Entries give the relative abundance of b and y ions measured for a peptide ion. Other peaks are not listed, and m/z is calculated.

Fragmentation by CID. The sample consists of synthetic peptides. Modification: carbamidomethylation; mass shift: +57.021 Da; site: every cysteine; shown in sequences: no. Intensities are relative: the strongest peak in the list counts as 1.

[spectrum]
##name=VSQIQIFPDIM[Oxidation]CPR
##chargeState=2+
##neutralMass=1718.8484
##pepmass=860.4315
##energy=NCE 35
# m/z	int	annotation
1448.691	0.02	b12
1405.697	0.03	y11
1292.613	0.17	y10
1288.661	0.03	b11
1164.554	0.26	y9
1141.625	0.06	b10
1051.470	0.91	y8
1028.541	0.01	b9
913.514	0.02	b8
904.402	1.00	y7
816.461	0.42	b7
810.897	0.01	y13++
807.349	0.04	y6
767.381	0.03	y12++
703.352	0.04	y11++
692.322	0.05	y5
669.393	0.29	b6
579.238	0.08	y4
556.309	0.07	b5
432.202	0.04	y3
428.250	0.05	b4
315.166	0.02	b3

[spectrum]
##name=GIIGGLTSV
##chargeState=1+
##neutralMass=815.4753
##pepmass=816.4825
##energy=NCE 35
# m/z	int	annotation
699.404	0.93	b8
646.377	0.61	y7
612.372	1.00	b7
533.293	0.31	y6
511.324	0.71	b6
476.271	0.05	y5
419.250	0.02	y4
398.240	0.25	b5
341.218	0.05	b4
306.166	0.04	y3
284.197	0.01	b3

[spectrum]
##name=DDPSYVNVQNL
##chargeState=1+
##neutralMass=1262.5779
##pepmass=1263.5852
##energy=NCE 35
# m/z	int	annotation
1148.558	0.03	y10
1132.491	0.40	b10
1033.531	0.48	y9
1018.448	0.42	b9
890.389	1.00	b8
849.446	0.06	y7
791.321	0.14	b7
686.383	0.10	y6
677.278	0.14	b6
587.315	0.15	y5
578.209	0.02	b5
374.203	0.01	y3

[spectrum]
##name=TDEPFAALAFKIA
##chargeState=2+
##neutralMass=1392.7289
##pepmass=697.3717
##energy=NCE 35
# m/z	int	annotation
1191.604	0.47	b11
1177.662	0.16	y11
1063.510	0.53	b10
1048.619	0.49	y10
951.566	0.06	y9
916.441	0.25	b9
845.404	0.45	b8
804.498	0.10	y8
733.461	0.25	y7
732.320	0.29	b7
662.424	0.35	y6
661.283	0.29	b6
652.848	1.00	b12++
646.848	0.45	y12++
596.306	0.22	b11++
590.246	0.08	b5
589.334	0.24	y11++
549.340	0.31	y5
524.813	0.14	y10++
478.302	0.20	y4
476.287	0.04	y9++
443.177	0.06	b4
402.753	0.02	y8++
346.124	0.18	b3
331.715	0.06	y6++
331.234	0.22	y3
217.082	0.08	b2
203.139	0.06	y2

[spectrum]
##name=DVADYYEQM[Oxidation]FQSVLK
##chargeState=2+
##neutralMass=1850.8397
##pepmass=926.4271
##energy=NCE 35
# m/z	int	annotation
1705.741	0.31	b14
1637.752	0.02	y13
1592.657	0.26	b13
1566.714	0.10	y12
1493.589	0.15	b12
1451.688	0.26	y11
1406.557	0.54	b11
1288.624	1.00	y10
1278.498	0.21	b10
1131.430	0.29	b9
1125.561	0.94	y9
996.518	0.64	y8
984.395	0.17	b8
868.460	0.37	y7
856.336	0.37	b7
819.379	0.35	y13++
783.861	0.20	y12++
727.293	0.32	b6
726.347	0.14	y11++
721.424	0.40	y6
644.816	0.07	y10++
574.356	0.23	y5
564.230	0.23	b5
563.284	0.02	y9++
498.763	0.01	y8++
446.297	0.51	y4
401.167	0.09	b4
359.265	0.07	y3
286.140	0.03	b3
260.197	0.03	y2

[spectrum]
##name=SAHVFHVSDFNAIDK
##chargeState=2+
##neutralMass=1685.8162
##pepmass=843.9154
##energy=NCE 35
# m/z	int	annotation
1540.718	0.14	b14
1425.691	0.29	b13
1391.695	0.21	y12
1312.607	0.18	b12
1292.627	0.99	y11
1241.570	0.11	b11
1145.559	1.00	y10
1127.527	0.12	b10
1008.500	0.48	y9
980.458	0.43	b9
909.431	0.87	y8
865.432	0.10	b8
822.399	0.43	y7
800.399	0.35	y14++
778.399	0.62	b7
770.863	0.30	b14++
764.881	0.76	y13++
713.349	0.30	b13++
707.372	0.61	y6
696.351	0.15	y12++
679.331	0.36	b6
656.807	0.38	b12++
621.289	0.15	b11++
573.283	0.10	y10++
564.267	0.04	b10++
560.304	0.10	y5
542.272	0.38	b5
504.753	0.06	y9++
490.733	0.02	b9++
455.219	0.13	y8++
446.261	0.10	y4
411.703	0.06	y7++
395.204	0.37	b4
375.224	0.05	y3
296.135	0.29	b3
262.140	0.10	y2

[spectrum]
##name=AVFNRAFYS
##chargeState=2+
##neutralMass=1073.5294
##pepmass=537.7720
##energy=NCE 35
# m/z	int	annotation
969.494	0.07	b8
904.431	0.20	y7
806.431	0.56	b7
757.363	0.05	y6
659.362	0.15	b6
643.320	0.02	y5
588.325	0.07	b5
502.253	0.02	y8++
487.219	0.03	y4
485.251	1.00	b8++
452.719	0.16	y7++
416.182	0.06	y3
403.719	0.03	b7++
318.181	0.01	b3
269.113	0.30	y2
171.113	0.03	b2